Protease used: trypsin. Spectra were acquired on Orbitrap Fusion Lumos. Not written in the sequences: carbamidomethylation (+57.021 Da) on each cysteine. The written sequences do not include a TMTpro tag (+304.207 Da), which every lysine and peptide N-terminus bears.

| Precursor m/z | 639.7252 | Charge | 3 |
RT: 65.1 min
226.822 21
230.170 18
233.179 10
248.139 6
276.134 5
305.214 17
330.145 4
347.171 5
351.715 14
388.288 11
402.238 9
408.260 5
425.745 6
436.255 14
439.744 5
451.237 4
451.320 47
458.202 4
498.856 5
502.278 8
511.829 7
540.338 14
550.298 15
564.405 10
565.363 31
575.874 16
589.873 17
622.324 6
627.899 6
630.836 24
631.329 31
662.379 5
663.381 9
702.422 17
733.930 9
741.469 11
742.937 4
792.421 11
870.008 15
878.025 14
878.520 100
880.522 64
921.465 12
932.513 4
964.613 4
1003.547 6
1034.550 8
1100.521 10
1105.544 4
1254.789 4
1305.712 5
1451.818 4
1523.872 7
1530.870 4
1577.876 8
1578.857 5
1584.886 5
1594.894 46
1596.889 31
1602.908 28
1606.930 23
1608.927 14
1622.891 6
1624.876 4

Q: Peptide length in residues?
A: The peptide has 8 residues.

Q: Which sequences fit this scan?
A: MNIEELKK, 0.99

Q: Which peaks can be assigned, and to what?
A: {"tag ion": 305.214, "a(1)": 408.260, "b(1)": 436.255, "y(1)": 451.320, "y(3)^2+": 498.856, "b(2)": 550.298, "y(5)^2+": 627.899, "b(3)": 663.381, "b(7)^2+": 733.930, "y(7)^2+": 741.469, "b(4)": 792.421, "b(5)": 921.465, "b(6)": 1034.550, "y(5)": 1254.789}

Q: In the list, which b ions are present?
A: b1, b2, b3, b4, b5, b6 and b7.

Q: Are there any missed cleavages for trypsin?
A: Count: 1. Location: after K7.

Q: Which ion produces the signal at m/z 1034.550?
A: The peak at m/z 1034.550 comes from b(6), that is, the first 6 residues (MNIEEL), charge 1+.